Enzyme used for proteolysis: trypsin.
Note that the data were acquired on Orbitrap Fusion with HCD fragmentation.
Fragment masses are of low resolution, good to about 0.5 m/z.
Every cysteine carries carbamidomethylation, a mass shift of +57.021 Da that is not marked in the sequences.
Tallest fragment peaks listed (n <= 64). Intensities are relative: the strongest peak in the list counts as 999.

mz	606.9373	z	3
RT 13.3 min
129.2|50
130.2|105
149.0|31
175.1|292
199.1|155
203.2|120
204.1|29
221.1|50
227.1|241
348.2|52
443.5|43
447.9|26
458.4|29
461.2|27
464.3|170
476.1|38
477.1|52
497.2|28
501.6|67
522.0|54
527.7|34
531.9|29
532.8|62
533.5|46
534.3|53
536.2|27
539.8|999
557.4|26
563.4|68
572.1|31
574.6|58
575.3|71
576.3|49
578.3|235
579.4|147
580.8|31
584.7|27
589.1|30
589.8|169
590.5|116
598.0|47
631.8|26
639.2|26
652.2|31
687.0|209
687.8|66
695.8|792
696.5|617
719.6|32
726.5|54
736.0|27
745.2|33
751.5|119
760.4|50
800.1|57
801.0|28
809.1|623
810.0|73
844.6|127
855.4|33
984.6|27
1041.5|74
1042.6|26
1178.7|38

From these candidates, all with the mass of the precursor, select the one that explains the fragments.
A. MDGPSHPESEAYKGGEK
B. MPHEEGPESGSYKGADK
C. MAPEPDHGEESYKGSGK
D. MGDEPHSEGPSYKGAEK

Which one? C, MAPEPDHGEESYKGSGK.

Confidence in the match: confident
Peak annotations: y4 = 348.2, y7 = 726.5, y8 = 855.4, y9 = 984.6, y10 = 1041.5, y11 = 1178.7, y11²⁺ = 589.8, y13²⁺ = 695.8, y13³⁺ = 464.3, y15²⁺ = 809.1, y15³⁺ = 539.8, y16²⁺ = 844.6, b2 = 203.2, y1-H2O = 129.2, y1-NH3 = 130.2, y13-H2O²⁺ = 687.0, y14-H2O²⁺ = 751.5, a2 = 175.1, y10 13C = 1042.6